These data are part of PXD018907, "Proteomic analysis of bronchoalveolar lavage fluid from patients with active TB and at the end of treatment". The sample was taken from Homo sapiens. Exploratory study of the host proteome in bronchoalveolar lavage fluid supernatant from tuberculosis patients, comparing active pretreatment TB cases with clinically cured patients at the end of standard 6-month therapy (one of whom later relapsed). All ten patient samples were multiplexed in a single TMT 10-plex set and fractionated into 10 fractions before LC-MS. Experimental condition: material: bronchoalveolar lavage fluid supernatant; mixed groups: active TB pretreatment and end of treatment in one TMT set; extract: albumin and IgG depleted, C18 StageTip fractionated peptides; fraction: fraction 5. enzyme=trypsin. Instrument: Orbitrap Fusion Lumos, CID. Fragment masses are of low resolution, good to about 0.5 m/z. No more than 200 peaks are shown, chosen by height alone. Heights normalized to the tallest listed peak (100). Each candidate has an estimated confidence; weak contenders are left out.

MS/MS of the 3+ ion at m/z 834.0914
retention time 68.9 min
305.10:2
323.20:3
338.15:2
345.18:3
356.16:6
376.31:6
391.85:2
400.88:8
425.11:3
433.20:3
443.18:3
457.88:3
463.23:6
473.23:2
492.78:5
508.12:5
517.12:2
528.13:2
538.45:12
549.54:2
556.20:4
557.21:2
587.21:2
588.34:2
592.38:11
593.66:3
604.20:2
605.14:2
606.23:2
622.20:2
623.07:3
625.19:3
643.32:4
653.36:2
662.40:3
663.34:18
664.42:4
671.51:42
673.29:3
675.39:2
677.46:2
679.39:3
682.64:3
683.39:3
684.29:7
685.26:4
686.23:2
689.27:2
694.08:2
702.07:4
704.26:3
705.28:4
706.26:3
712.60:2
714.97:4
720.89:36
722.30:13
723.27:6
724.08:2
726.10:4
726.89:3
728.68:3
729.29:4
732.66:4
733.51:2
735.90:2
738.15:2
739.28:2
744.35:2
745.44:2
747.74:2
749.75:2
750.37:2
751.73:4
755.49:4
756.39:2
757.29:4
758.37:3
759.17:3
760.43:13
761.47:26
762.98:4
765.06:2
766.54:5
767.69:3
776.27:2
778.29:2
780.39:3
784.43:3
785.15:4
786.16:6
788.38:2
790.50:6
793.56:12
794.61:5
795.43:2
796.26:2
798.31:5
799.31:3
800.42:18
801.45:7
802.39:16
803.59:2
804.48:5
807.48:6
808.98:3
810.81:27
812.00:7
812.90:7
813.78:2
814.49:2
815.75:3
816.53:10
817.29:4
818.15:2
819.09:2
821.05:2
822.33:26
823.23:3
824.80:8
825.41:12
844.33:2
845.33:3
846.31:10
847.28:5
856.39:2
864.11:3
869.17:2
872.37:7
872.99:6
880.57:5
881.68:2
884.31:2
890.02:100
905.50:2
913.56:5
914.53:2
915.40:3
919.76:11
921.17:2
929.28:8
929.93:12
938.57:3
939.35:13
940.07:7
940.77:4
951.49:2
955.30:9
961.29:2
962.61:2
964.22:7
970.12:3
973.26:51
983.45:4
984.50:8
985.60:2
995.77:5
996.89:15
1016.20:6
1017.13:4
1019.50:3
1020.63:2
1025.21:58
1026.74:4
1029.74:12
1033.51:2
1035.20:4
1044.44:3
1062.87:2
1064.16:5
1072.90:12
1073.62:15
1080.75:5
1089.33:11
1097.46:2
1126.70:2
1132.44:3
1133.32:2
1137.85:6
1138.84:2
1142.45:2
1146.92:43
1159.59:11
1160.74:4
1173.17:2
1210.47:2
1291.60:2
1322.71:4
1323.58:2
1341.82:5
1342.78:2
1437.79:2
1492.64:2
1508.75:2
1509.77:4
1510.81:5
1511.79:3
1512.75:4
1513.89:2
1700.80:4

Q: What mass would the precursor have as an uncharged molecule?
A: 2499.252 Da; that is (m/z − 1.00728) times 3.

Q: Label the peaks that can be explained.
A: 356.16 b3; 376.31 y1; 400.88 y5²⁺; 443.18 b4; 463.23 y2; 556.20 b5; 557.21 b5 M+1; 592.38 y3; 643.32 b6; 663.34 y4; 664.42 y4 M+1; 671.51 y10²⁺; 757.29 b7; 793.56 y12²⁺; 800.42 y5; 801.45 y5 M+1; 810.81 y20³⁺; 816.53 a8; 844.33 b8; 913.56 y6; 914.53 y6 M+1; 915.40 b9; 919.76 b17²⁺; 929.93 y15²⁺; 955.30 b18²⁺; 973.26 y16²⁺; 984.50 y7; 985.60 y7 M+1; 1029.74 y17²⁺; 1044.44 b10; 1072.90 y18²⁺; 1146.92 y19²⁺; 1159.59 b11; 1160.74 b11 M+1; 1341.82 y10; 1342.78 y10 M+1; 1700.80 b16

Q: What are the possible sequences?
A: AHFSISNSAEDPFIAIHAESK(+229.16) - 99%

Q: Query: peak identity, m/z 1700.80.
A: Identity of m/z 1700.80: b16 - the first 16 residues (AHFSISNSAEDPFIAI), charge 1+.

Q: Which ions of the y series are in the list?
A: y1, y2, y3, y4, y5, y6, y7, y10, y12, y15, y16, y17, y18, y19 and y20.